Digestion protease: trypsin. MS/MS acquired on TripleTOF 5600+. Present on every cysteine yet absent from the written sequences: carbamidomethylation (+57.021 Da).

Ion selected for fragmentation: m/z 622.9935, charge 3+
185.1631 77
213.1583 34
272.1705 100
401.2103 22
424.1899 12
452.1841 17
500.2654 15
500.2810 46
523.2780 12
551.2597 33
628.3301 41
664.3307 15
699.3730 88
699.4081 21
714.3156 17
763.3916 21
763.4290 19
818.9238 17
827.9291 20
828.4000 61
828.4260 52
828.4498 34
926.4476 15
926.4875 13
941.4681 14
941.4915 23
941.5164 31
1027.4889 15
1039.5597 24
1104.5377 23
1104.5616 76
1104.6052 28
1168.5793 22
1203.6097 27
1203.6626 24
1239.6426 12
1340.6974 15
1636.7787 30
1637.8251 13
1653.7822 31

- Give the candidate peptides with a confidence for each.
  - LVEGQHVYLEAQVEPR (prob. 99%)

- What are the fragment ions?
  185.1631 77 a2+
213.1583 34 b2+
272.1705 100 y2+
401.2103 22 y3+
424.1899 12 none
452.1841 17 internal EGQH
500.2654 15 none
500.2810 46 y4+
523.2780 12 none
551.2597 33 none
628.3301 41 y5+
664.3307 15 b6+
699.3730 88 y6+
699.4081 21 none
714.3156 17 none
763.3916 21 y13++
763.4290 19 none
818.9238 17 y14-H2O++
827.9291 20 y14++
828.4000 61 none
828.4260 52 y7+
828.4498 34 none
926.4476 15 none
926.4875 13 b8+
941.4681 14 none
941.4915 23 none
941.5164 31 y8+
1027.4889 15 none
1039.5597 24 b9+
1104.5377 23 none
1104.5616 76 y9+
1104.6052 28 none
1168.5793 22 b10+
1203.6097 27 none
1203.6626 24 none
1239.6426 12 b11+
1340.6974 15 y11+
1636.7787 30 y14-H2O+
1637.8251 13 none
1653.7822 31 none

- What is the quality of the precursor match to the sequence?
  Theory gives m/z 622.9951; the error is then -2.6 ppm.

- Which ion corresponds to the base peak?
  m/z 272.1705 is labelled y2+, which refers to the last 2 residues (PR), charge 1+.

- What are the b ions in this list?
  b2, b6, b8, b9, b10 and b11.